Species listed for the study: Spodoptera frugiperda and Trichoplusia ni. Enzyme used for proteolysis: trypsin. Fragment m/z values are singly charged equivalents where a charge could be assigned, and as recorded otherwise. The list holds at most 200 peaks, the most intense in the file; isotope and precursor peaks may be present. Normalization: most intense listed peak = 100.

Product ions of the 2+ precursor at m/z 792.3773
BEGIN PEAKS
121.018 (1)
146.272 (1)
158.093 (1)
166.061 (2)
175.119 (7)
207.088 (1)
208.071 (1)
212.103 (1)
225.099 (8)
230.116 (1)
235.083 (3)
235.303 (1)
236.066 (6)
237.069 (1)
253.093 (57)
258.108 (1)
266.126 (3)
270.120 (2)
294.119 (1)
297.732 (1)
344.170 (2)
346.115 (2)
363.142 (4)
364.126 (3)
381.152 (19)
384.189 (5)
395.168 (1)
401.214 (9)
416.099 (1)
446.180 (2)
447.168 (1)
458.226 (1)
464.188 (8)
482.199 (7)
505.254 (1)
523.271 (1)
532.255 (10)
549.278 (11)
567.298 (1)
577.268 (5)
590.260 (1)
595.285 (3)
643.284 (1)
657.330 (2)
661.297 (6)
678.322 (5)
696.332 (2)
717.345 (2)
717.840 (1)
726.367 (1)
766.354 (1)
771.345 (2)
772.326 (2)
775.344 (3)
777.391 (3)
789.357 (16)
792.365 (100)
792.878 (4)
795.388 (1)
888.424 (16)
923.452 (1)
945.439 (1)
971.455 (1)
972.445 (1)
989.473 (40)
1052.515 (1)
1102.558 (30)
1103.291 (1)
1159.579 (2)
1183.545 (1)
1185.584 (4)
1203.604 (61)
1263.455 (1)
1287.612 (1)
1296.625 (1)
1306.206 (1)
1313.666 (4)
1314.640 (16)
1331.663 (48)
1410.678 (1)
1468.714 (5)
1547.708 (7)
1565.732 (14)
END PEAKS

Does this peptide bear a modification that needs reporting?
No reportable modification.

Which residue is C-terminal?
R, that is, arginine.

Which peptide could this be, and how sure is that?
DHQTLTVQEMPER (firm)

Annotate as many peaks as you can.
158.093 = y1-NH3, 175.119 = y1, 212.103 = QT-H2O internal, 225.099 = a2, 230.116 = QT internal, 235.083 = b2-H2O, 253.093 = b2, 258.108 = QE internal, 266.126 = HQ internal, 363.142 = b3-H2O, 364.126 = b3-NH3, 381.152 = b3, 384.189 = y3-NH3, 401.214 = y3, 458.226 = TVQE internal, 464.188 = b4-H2O, 482.199 = b4, 532.255 = y4, 577.268 = b5-H2O, 595.285 = b5, 643.284 = y5-H2O, 657.330 = y11-H2O^2, 661.297 = y5, 678.322 = b6-H2O, 696.332 = b6, 771.345 = y6-H2O, 772.326 = y6-NH3, 777.391 = b7-H2O, 789.357 = y6, 888.424 = y7, 923.452 = b8, 971.455 = y8-H2O, 972.445 = y8-NH3, 989.473 = y8, 1102.558 = y9, 1183.545 = b10, 1185.584 = y10-H2O, 1203.604 = y10, 1314.640 = y11-NH3, 1331.663 = y11, 1468.714 = y12

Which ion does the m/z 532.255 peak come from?
m/z 532.255 = y4; the last 4 residues (MPER), charge 1+.

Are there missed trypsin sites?
Count: 0.